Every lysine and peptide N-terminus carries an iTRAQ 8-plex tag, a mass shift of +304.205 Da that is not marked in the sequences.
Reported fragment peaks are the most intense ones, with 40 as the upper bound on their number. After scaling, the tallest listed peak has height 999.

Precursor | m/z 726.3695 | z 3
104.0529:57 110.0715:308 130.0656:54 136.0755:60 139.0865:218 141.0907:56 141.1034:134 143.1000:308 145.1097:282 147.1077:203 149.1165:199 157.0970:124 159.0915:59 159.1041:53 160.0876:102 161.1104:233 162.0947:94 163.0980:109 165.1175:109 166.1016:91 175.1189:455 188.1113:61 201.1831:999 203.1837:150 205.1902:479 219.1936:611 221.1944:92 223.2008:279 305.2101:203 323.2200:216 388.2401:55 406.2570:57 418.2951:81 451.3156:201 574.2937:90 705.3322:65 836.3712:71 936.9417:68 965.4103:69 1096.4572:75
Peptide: TNEKMEMMGLNDR
Certainty: 0.90
Mods: only the fixed ones; Order not fixed by the main ion series: N2-K4, G9-D12
Assignments: 175.1189 y1, 574.2937 y5, 705.3322 y6, 836.3712 y7, 965.4103 y8, 1096.4572 y9, 406.2570 b1, 104.0529 immonium M, 305.2101 tag ion

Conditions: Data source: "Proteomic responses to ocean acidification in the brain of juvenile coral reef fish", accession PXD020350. The sample was sourced from Acanthochromis polyacanthus. Sample details: material: whole brain; time: juvenile, 5 weeks old; extract: protein, tryptic peptides, SCX fractionated; mixed channels: control and elevated CO2 (short-term, long-term, inter-generational) for sensitive and tolerant parental phenotypes. Proteolysis was carried out with trypsin. The instrument was Q Exactive HF.